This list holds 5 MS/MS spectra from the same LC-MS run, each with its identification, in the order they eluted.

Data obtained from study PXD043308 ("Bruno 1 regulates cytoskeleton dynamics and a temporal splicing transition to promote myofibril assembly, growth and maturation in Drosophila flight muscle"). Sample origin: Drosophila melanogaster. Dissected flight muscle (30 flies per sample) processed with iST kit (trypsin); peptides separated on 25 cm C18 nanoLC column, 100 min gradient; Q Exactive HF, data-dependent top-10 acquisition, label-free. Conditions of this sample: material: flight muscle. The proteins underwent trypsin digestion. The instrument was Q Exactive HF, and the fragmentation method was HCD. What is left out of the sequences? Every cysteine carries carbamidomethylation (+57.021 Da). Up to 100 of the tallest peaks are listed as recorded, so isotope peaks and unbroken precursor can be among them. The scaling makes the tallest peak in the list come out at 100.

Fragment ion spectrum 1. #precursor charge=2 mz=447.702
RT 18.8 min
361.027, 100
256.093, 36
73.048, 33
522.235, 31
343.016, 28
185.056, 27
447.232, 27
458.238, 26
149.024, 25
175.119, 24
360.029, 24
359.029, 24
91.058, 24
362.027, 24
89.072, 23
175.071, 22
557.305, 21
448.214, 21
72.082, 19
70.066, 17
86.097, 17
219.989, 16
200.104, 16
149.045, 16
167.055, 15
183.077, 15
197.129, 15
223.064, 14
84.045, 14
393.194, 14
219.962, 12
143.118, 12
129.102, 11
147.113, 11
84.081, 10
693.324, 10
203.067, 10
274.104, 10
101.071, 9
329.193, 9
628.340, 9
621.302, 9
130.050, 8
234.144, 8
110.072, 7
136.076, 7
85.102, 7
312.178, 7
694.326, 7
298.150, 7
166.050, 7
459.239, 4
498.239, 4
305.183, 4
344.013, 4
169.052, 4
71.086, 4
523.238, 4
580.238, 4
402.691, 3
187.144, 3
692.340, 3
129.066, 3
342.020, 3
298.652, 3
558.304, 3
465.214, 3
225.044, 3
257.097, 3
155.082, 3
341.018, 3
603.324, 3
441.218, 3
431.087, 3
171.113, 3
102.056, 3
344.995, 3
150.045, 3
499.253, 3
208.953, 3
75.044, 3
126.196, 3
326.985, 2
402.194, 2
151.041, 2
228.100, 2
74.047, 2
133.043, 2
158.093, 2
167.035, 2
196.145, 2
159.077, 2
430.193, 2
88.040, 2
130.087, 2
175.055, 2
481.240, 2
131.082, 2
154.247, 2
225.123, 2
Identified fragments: 175.119 is y1 +R; 393.194 is y3 +AM[Oxidation]; 522.235 is y4 +E; 621.302 is y5 +V; 692.340 is y6 +A; 203.067 is b2 +DS; 274.104 is b3 +A; 158.093 is y1-NH3; 329.193 is y3-CH4SO; 458.238 is y4-CH4SO; 557.305 is y5-CH4SO; 628.340 is y6-CH4SO; 185.056 is b2-H2O; 256.093 is b3-H2O; 88.040 is a1; 175.071 is a2; 72.082 is imm. V; 84.045 is imm. E-H2O; 102.056 is imm. E; 257.097 is b3-H2O 13C; 459.239 is y4-CH4SO 13C; 523.238 is y4 13C; 558.304 is y5-CH4SO 13C
Hits: {"DSAVEAM[Oxidation]R": "very high, 99%"}
Precursor neutral mass: 893.389 Da | Order not fixed by the main ion series: D1-S2, A6-M7
Likely also present: AQLDCASK, charge 2, m/z 446.71; its peaks: 147.113 is y1; 200.104 is b2; 234.144 is y2; 305.183 is y3; 465.214 is y4; 580.238 is y5; 693.324 is y6

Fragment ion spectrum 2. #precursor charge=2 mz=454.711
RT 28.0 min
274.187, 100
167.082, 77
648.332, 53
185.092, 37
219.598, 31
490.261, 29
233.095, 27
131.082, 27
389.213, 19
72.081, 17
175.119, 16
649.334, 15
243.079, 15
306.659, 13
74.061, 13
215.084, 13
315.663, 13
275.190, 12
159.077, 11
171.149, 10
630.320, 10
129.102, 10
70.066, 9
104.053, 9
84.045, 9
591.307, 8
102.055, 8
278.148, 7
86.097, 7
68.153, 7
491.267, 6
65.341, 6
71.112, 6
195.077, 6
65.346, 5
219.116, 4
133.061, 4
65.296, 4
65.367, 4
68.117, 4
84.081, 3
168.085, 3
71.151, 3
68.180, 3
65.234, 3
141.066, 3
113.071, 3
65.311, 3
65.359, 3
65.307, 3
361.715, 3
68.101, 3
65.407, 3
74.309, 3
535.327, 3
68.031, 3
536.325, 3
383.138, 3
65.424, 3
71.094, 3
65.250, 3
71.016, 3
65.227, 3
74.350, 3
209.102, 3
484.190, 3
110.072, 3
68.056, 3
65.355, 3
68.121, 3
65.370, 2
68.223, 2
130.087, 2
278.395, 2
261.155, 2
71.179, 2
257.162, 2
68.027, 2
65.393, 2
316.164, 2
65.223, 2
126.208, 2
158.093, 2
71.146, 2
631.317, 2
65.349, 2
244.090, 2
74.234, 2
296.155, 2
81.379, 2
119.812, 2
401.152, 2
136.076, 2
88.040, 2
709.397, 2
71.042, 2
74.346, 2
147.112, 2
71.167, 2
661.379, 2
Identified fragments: 175.119 is y1 +R; 274.187 is y2 +V; 389.213 is y3 +D; 490.261 is y4 +T; 591.307 is y5 +T; 296.155 is y5^2; 648.332 is y6 +G; 158.093 is y1-NH3; 257.162 is y2-NH3; 630.320 is y6-H2O; 315.663 is y6-H2O^2; 243.079 is b2-H2O; 401.152 is b4-H2O; 102.055 is a1; 233.095 is a2; 131.082 is internal GT-CO; 141.066 is internal GT-H2O; 159.077 is internal GT; 72.081 is imm. V; 74.061 is imm. T; 84.045 is imm. E-H2O; 88.040 is imm. D; 104.053 is imm. M; 275.190 is y2 13C; 316.164 is y6-H2O^2 13C; 491.267 is y4 13C; 649.334 is y6 13C
Hits: {"EMGTTDVR": "very high, 99%"}
Precursor neutral mass: 907.407 Da | Order not fixed by the main ion series: E1-M2

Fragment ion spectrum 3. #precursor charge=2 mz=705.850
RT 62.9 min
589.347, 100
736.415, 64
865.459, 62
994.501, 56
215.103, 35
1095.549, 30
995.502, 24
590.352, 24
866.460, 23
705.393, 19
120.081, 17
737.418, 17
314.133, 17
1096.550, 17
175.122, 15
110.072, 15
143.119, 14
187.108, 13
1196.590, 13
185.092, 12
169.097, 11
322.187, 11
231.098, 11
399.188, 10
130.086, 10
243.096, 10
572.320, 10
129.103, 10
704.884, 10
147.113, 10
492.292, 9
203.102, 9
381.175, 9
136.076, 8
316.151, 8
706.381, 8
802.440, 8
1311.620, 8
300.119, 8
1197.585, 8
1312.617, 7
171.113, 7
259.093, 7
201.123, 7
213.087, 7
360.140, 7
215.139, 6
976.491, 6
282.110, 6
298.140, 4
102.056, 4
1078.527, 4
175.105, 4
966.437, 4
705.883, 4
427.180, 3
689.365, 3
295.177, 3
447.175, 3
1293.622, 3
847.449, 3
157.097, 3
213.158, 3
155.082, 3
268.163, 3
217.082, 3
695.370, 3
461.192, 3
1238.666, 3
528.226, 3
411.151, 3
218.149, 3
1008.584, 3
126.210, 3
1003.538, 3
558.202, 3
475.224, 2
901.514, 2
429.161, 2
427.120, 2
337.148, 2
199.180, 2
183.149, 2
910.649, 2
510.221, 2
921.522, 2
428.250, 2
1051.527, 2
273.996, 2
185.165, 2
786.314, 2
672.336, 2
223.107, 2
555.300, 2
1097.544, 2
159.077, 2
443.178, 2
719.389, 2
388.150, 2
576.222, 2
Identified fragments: 175.122 is y1 +R; 322.187 is y2 +F; 492.292 is y4 +GL; 589.347 is y5 +P; 736.415 is y6 +F; 865.459 is y7 +E; 994.501 is y8 +E; 1095.549 is y9 +T; 1196.590 is y10 +T; 1311.620 is y11 +D; 215.103 is b2 +VD; 316.151 is b3 +T; 572.320 is y5-NH3; 719.389 is y6-NH3; 847.449 is y7-H2O; 976.491 is y8-H2O; 1078.527 is y9-NH3; 1293.622 is y11-H2O; 298.140 is b3-H2O; 399.188 is b4-H2O; 528.226 is b5-H2O; 187.108 is a2; 143.119 is internal GL-CO; 155.082 is internal PG; 171.113 is internal GL; 185.092 is internal TT-H2O; 203.102 is internal TT; 213.087 is internal TE-H2O; 217.082 is internal DT; 231.098 is internal TE; 259.093 is internal EE; 360.140 is internal TEE; 447.175 is internal DTTE; 461.192 is internal TTEE; 102.056 is imm. E; 120.081 is imm. F; 590.352 is y5 13C; 737.418 is y6 13C; 866.460 is y7 13C; 995.502 is y8 13C; 1096.550 is y9 13C; 1097.544 is y9 13C2; 1197.585 is y10 13C; 1312.617 is y11 13C
Hits: {"VDTTEEFPGLFR": "very high, 99%"}
Precursor neutral mass: 1409.685 Da | Order not fixed by the main ion series: G9-L10

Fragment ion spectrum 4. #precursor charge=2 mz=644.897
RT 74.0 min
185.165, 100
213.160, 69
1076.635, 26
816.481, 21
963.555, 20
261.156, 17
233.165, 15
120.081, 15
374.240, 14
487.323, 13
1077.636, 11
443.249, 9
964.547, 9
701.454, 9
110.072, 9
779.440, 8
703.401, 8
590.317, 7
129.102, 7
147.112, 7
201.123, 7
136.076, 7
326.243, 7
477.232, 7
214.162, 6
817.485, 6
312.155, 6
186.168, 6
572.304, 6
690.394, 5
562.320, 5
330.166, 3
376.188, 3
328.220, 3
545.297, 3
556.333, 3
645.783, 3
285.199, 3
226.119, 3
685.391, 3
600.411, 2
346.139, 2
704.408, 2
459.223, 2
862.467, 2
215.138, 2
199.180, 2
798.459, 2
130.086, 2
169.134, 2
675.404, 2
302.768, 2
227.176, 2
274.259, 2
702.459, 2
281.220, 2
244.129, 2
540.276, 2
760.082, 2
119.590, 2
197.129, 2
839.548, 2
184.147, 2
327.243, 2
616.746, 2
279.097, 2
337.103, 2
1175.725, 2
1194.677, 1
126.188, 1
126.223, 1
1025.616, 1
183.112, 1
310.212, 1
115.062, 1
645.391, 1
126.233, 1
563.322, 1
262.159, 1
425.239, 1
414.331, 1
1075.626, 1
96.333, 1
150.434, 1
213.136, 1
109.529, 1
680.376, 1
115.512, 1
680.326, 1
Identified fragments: 147.112 is y1 +K; 261.156 is y2 +N; 374.240 is y3 +L; 487.323 is y4 +L; 600.411 is y5 +L; 701.454 is y6 +T; 816.481 is y7 +D; 963.555 is y8 +F; 1076.635 is y9 +L; 213.160 is b2 +IV; 326.243 is b3 +L; 129.102 is y1-H2O; 130.086 is y1-NH3; 244.129 is y2-NH3; 185.165 is a2; 197.129 is internal TL-H2O; 199.180 is internal LL-CO; 215.138 is internal TL; 227.176 is internal LL; 310.212 is internal TLL-H2O; 312.155 is internal DTL-H2O; 328.220 is internal TLL; 330.166 is internal DTL; 376.188 is internal LFD; 443.249 is internal DTLL; 477.232 is internal LFDT; 120.081 is imm. F; 186.168 is a2 13C; 214.162 is b2 13C; 262.159 is y2 13C; 702.459 is y6 13C; 817.485 is y7 13C; 1077.636 is y9 13C
Hits: {"IVLFDTLLLNK": "very high, 98%"}
Precursor neutral mass: 1287.779 Da | Order not fixed by the main ion series: I1-V2

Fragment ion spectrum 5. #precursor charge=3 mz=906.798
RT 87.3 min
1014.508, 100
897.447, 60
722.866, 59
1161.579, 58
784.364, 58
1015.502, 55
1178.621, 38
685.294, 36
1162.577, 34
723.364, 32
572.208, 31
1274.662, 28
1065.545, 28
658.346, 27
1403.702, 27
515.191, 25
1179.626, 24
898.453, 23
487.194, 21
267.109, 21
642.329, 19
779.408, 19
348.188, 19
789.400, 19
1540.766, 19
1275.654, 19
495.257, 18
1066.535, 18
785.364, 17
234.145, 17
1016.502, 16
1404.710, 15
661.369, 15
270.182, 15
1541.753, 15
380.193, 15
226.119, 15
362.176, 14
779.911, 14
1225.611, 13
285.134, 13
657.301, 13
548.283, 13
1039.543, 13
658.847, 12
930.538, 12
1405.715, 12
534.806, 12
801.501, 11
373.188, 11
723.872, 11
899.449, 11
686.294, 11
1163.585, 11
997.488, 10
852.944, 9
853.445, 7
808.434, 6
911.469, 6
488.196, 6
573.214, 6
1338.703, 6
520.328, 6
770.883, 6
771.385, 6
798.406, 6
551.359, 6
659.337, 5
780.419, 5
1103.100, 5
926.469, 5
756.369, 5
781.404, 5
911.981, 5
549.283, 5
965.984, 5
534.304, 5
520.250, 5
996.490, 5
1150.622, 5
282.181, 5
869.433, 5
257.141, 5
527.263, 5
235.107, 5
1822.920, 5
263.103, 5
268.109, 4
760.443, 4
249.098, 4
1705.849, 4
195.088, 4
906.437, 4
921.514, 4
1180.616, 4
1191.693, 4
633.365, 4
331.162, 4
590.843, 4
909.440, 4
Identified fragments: 234.145 is y2 +SK; 348.188 is y3 +N; 495.257 is y4 +F; 642.329 is y5 +F; 789.400 is y6 +F; 1014.508 is y8 +PQ; 1161.579 is y9 +F; 1274.662 is y10 +I; 1403.702 is y11 +E; 1540.766 is y12 +H; 770.883 is y12^2; 911.469 is y15^2 +PAI; 515.191 is b4; 572.208 is b5 +G; 685.294 is b6 +L; 784.364 is b7 +V; 897.447 is b8 +L; 1065.545 is b10 +PA; 1178.621 is b11 +I; 658.346 is b12^2 +H; 722.866 is b13^2 +E; 779.408 is b14^2 +I; 852.944 is b15^2 +F; 331.162 is y3-NH3; 996.490 is y8-H2O; 997.488 is y8-NH3; 487.194 is a4; 657.301 is a6; 756.369 is a7; 1150.622 is a11; 195.088 is internal HG; 226.119 is internal PQ; 235.107 is internal DF-CO; 249.098 is internal HE-H2O; 257.141 is internal FH-CO; 263.103 is internal DF; 267.109 is internal HE; 270.182 is internal GLV; 282.181 is internal LPA; 285.134 is internal FH; 373.188 is internal FPQ; 380.193 is internal IHE; 527.263 is internal HEIF; 548.283 is internal PAIHE; 661.369 is internal PAIHEI; 268.109 is internal HE 13C; 488.196 is a4 13C; 549.283 is internal PAIHE 13C; 573.214 is b5 13C; 658.847 is b12^2 13C; 686.294 is b6 13C; 723.364 is b13^2 13C; 723.872 is b13^2 13C2; 771.385 is y12^2 13C; 779.911 is b14^2 13C; 780.419 is b14^2 13C2; 785.364 is b7 13C; 853.445 is b15^2 13C; 898.453 is b8 13C; 899.449 is b8 13C2; 1162.577 is y9 13C; 1163.585 is y9 13C2; 1179.626 is b11 13C; 1404.710 is y11 13C; 1405.715 is y11 13C2
Hits: {"DDFHGLVLPAIHEIFPQFFFNSK": "very high, 99%"}
Precursor neutral mass: 2717.372 Da | Order not fixed by the main ion series: D1-H4, P9-A10, P16-Q17, S22-K23